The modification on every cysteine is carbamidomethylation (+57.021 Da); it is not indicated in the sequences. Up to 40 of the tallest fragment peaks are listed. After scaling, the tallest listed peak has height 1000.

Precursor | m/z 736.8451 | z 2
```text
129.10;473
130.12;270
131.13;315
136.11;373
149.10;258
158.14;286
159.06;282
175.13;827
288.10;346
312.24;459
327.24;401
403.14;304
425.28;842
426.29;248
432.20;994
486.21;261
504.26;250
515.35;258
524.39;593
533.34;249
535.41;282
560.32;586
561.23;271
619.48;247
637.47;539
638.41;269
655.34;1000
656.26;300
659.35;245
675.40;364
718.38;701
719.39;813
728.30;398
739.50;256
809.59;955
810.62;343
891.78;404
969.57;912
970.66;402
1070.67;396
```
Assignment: DGDDTCATLVLHR
Certainty: very high
Alternatives: n/a
Intensity explained: 47% | Bonds covered: 9 of 12 | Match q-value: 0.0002 | Source protein: Uncharacterized protein (Tb07.27E10.630, Q57ZF7) | Residues: 384-396 | Species: Trypanosoma brucei
Fragment matches: y1-NH3 = 158.14, y1 = 175.13, b3 = 288.10, y2 = 312.24, b4 = 403.14, y3 = 425.28, y3 isotope = 426.29, b5-H2O = 486.21, b5 = 504.26, y4 = 524.39, y5-H2O = 619.48, y5 = 637.47, y5 isotope = 638.41, y7 = 809.59, y7 isotope = 810.62, y8 = 969.57, y8 isotope = 970.66, y9 = 1070.67

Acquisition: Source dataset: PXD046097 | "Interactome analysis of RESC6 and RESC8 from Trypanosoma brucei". Sample: Trypanosoma brucei. Biotin labelling (100 µM, 20 min), mitochondrial isolation, streptavidin bead pulldown, SDS-aided on-bead precipitation and trypsin digestion; nano-LC on a 65 cm CSH C18 column, Orbitrap Fusion Lumos, DDA with HCD and ion trap MS2. The sample: strain: procyclic form 29-13; material: mitochondrial extract; extract: streptavidin pulldown of biotinylated proteins; genotype: RESC6-TurboID, RESC14 RNAi. The proteins were cleaved with trypsin. Setup: Orbitrap Fusion Lumos, HCD. Fragment tolerance: 0.5 m/z.